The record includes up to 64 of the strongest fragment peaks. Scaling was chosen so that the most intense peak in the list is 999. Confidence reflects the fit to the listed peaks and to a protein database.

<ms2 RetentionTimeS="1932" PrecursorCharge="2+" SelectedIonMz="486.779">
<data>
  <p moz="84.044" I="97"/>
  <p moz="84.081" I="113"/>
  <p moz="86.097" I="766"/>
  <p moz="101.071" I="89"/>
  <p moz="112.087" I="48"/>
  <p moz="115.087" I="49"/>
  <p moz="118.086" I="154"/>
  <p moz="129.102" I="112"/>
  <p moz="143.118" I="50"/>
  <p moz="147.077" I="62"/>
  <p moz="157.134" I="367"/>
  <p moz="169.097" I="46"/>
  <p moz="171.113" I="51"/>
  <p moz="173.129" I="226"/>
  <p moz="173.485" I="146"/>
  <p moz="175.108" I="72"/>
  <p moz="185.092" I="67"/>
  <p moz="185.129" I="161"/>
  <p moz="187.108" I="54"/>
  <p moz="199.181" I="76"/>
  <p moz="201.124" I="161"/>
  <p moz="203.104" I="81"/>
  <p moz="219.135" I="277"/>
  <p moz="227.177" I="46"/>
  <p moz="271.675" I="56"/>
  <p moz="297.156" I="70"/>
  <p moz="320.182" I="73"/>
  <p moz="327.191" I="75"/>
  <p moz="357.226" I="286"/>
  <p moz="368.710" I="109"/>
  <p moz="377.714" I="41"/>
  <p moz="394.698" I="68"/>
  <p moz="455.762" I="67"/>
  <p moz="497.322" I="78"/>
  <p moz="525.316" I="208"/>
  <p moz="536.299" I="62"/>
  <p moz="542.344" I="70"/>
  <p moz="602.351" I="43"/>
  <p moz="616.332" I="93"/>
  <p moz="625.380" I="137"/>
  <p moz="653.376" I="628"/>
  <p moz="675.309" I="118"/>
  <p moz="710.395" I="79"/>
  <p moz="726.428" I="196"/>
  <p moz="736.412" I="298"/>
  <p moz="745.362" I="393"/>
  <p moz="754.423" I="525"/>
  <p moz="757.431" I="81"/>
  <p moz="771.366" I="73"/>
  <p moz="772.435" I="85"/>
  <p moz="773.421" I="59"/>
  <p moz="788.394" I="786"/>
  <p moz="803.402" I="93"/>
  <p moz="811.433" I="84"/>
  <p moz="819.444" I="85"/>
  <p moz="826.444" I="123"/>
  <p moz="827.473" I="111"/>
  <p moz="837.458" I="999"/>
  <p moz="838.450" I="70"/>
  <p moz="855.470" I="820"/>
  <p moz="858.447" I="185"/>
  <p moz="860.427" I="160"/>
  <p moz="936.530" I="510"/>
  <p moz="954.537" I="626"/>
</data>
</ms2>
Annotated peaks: 118.086 y1+ +V | 219.135 y2+ +T | 320.182 y3+ +T | 616.332 y6+ +PAQ | 772.435 y7+ +R | 201.124 b2+ +SL | 357.226 b3+ +R | 525.316 b5+ +PA | 653.376 b6+ +Q | 327.191 b6++ | 754.423 b7+ +T | 377.714 b7++ | 855.470 b8+ +T | 736.412 b7-H2O+ | 368.710 b7-H2O++ | 837.458 b8-H2O+ | 838.450 b8-NH3+ | 173.129 a2+ | 497.322 a5+ | 625.380 a6+ | 726.428 a7+ | 827.473 a8+ | 169.097 int PA | 175.108 int TT-CO | 185.092 int TT-H2O | 203.104 int TT | 297.156 int PAQ | 84.044 Q-NH3 immonium | 86.097 L/I immonium | 101.071 Q immonium | 112.087 R-NH3 immonium
Possible identities: {"SLRPAQTTV": "99%"}
PTMs: none | Protein: WD repeat-containing protein 76 (WDR76, Q9H967) | Organism: Homo sapiens | Stretches of unproven order: S1-L2, P4-A5

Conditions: The material is from Homo sapiens. No protease was used to prepare these peptides. Acquired on Orbitrap Fusion.